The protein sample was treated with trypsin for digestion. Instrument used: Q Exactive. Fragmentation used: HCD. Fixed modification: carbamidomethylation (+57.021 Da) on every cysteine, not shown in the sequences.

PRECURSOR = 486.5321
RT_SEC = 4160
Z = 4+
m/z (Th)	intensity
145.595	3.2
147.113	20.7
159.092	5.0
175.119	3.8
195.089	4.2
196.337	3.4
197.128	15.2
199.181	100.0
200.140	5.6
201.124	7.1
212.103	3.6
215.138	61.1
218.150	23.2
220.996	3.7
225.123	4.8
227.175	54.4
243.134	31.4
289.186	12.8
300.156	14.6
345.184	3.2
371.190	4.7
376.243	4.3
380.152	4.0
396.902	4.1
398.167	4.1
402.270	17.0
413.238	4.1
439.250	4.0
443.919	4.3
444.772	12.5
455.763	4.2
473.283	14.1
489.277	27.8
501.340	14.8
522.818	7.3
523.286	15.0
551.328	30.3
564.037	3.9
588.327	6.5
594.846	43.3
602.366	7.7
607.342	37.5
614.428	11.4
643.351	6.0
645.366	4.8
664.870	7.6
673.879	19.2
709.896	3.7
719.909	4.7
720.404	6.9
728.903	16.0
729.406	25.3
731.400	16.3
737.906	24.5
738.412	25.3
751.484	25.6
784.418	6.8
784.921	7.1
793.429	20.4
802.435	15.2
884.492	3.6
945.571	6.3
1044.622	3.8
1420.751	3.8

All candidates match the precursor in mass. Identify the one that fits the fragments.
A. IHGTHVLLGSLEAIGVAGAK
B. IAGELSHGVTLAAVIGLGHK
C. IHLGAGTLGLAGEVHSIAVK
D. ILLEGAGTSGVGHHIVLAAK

D, i.e. ILLEGAGTSGVGHHIVLAAK. A count of matched b and y ions gives 3 for A, 2 for B, 2 for C and 21 for D.

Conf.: 99%
Annotation: 147.113 (y1), 195.089 (internal GH), 199.181 (a2), 200.140 (y2-H2O), 201.124 (y2-NH3), 215.138 (internal LE-CO), 218.150 (y2), 225.123 (internal LE-H2O), 227.175 (b2), 243.134 (internal LE), 289.186 (y3), 300.156 (internal LEG), 371.190 (internal LEGA), 376.243 (y7++), 396.902 (y12+++), 402.270 (y4), 413.238 (internal LLEG), 444.772 (y8++), 473.283 (y9++), 501.340 (y5), 522.818 (y10++), 551.328 (y11++), 594.846 (y12++), 614.428 (y6), 645.366 (y13++), 664.870 (y14-H2O++), 673.879 (y14++), 728.903 (y16-H2O++), 729.406 (y16-NH3++), 737.906 (y16++), 738.412 (y16++ isotope), 751.484 (y7), 793.429 (y17-H2O++), 802.435 (y17++), 945.571 (y9), 1044.622 (y10)